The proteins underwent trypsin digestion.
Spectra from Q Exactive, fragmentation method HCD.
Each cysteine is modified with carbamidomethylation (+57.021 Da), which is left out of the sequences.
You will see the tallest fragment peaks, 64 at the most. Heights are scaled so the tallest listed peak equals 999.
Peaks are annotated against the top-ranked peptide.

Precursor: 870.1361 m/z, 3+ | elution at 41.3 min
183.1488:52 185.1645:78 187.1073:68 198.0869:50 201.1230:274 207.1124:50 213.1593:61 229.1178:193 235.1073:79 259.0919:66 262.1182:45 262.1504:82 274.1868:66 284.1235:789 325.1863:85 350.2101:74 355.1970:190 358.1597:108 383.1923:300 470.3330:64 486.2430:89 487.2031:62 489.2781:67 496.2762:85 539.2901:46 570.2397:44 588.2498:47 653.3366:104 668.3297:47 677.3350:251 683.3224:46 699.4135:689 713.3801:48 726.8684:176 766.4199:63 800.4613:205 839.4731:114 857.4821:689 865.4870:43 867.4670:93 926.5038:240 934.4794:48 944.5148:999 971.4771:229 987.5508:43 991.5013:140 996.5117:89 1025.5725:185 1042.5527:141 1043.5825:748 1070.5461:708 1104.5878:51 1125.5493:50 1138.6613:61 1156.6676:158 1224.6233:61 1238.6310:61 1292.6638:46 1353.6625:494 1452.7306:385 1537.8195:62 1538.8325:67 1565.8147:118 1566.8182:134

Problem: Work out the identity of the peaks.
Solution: 185.1645 int. VI-28 | 187.1073 int. VS | 201.1230 a2 | 213.1593 int. VI | 229.1178 b2 | 259.0919 int. EE | 262.1504 y2 | 284.1235 int. PAD | 325.1863 int. PIN | 350.2101 y6^2 | 358.1597 b3 | 383.1923 int. VPAD | 486.2430 b8^2 | 487.2031 b4 | 489.2781 y4 | 496.2762 int. PADVI | 570.2397 b5-18 | 588.2498 b5 | 668.3297 b12-18^2 | 677.3350 b12^2 | 683.3224 b6-18 | 699.4135 y6 | 726.8684 b13^2 | 800.4613 y7 | 839.4731 y8-18 | 857.4821 y8 | 926.5038 y9-18 | 944.5148 y9 | 971.4771 b8 | 1025.5725 y10-18 | 1042.5527 a9 | 1043.5825 y10 | 1070.5461 b9 | 1138.6613 y11-18 | 1156.6676 y11 | 1238.6310 b11 | 1353.6625 b12 | 1452.7306 b13 | 1537.8195 a14 | 1538.8325 a14 isotope | 1565.8147 b14 | 1566.8182 b14 isotope

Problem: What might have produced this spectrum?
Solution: DLEETLNRVPADVIVSGTPINISR
Probability: 99%